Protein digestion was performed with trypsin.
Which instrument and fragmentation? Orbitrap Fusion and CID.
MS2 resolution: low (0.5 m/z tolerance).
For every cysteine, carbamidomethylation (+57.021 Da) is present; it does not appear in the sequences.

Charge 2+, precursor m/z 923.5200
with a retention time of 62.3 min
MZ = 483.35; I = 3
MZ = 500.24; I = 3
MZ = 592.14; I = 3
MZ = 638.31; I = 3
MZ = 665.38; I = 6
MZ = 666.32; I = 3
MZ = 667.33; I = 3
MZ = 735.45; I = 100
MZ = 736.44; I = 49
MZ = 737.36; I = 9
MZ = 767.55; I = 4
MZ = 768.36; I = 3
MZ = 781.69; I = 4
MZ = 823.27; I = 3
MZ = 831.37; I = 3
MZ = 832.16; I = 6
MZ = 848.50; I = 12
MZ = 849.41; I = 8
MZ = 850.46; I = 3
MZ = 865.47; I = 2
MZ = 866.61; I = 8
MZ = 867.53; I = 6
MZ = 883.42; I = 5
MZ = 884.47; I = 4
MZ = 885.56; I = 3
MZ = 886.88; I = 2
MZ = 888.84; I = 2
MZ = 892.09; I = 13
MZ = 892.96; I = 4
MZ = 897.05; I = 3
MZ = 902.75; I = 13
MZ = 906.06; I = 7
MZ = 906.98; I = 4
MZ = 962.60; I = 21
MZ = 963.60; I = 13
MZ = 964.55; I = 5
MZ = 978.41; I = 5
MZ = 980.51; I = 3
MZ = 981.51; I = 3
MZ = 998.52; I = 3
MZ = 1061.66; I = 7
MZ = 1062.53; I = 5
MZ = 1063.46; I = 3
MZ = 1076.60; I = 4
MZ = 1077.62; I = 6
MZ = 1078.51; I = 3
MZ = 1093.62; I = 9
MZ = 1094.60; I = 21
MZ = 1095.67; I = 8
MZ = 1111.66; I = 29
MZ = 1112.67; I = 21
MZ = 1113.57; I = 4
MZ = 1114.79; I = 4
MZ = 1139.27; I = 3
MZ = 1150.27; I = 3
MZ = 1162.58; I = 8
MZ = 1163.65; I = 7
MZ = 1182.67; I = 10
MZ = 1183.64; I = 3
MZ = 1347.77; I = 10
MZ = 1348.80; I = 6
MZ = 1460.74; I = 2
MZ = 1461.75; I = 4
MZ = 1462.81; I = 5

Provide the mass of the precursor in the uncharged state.
From (m/z − 1.00728) × 2 we get 1845.025 Da.

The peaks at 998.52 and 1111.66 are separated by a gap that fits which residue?
Delta = 113.14; match: leucine or isoleucine (L/I) (residue mass 113.08).

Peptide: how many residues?
17 residues.

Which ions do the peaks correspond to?
638.31 -> y(5), 735.45 -> y(6), 736.44 -> y(6) iso1, 848.50 -> y(7), 849.41 -> y(7) iso1, 866.61 -> b(9)-H2O, 962.60 -> y(8), 963.60 -> y(8) iso1, 980.51 -> b(10)-H2O, 998.52 -> b(10), 1061.66 -> y(9), 1062.53 -> y(9) iso1, 1093.62 -> b(11)-H2O, 1094.60 -> b(11)-NH3, 1095.67 -> b(11)-NH3 iso1, 1111.66 -> b(11), 1112.67 -> b(11) iso1, 1347.77 -> y(12), 1348.80 -> y(12) iso1, 1461.75 -> y(13)

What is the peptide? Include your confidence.
AITVNGQTVNIPSYQIK, 0.99

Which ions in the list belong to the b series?
b10 and b11.

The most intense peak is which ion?
The peak at m/z 735.45 is y(6): the last 6 residues (PSYQIK), charge 1+.

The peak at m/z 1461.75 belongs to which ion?
The annotation at m/z 1461.75 is y(13), which stands for the last 13 residues (NGQTVNIPSYQIK), charge 1+.